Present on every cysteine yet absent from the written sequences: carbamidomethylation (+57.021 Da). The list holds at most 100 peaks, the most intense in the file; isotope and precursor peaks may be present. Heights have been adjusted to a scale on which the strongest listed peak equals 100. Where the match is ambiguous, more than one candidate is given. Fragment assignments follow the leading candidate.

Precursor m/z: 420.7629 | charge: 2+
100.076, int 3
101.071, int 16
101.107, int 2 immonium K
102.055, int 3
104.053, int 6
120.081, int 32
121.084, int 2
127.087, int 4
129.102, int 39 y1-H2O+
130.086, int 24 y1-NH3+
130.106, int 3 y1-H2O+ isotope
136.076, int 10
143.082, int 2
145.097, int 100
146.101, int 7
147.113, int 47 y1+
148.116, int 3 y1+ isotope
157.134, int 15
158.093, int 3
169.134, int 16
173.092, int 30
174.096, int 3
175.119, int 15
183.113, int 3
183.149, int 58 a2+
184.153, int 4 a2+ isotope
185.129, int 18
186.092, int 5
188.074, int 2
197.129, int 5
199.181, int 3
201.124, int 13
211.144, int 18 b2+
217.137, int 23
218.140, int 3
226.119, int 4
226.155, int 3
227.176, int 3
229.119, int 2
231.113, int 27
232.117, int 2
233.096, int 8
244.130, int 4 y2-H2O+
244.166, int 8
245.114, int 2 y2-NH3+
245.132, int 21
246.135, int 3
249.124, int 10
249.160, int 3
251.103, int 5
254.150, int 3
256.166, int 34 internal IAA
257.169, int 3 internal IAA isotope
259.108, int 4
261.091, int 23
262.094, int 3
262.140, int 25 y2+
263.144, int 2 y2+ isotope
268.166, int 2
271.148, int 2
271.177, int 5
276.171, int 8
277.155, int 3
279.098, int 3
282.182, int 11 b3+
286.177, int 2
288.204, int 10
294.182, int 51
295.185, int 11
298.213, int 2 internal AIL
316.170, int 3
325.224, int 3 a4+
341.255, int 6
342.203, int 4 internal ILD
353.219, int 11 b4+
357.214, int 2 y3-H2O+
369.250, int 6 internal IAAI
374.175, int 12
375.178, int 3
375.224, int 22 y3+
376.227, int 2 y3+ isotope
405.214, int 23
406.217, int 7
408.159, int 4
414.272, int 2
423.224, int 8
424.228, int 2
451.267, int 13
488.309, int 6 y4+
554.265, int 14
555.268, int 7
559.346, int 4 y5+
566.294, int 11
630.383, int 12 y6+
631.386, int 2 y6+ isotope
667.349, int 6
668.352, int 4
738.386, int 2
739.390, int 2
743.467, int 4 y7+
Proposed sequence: PIAAILDK
Assignment confidence: 0.99
Mass error: -0.5 ppm
Protein: Rubredoxin (bcd, D5RDA0)
Taxon: Fusobacterium nucleatum
Neutral mass: 839.511 Da

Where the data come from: Source species: Fusobacterium nucleatum subsp. nucleatum ATCC 23726. Experimental condition: strain: ATCC 23726; material: cells; genome: NZ_CP028109.1. Protein cleavage by trypsin. Fragmentation by HCD; spectra measured on Orbitrap Fusion.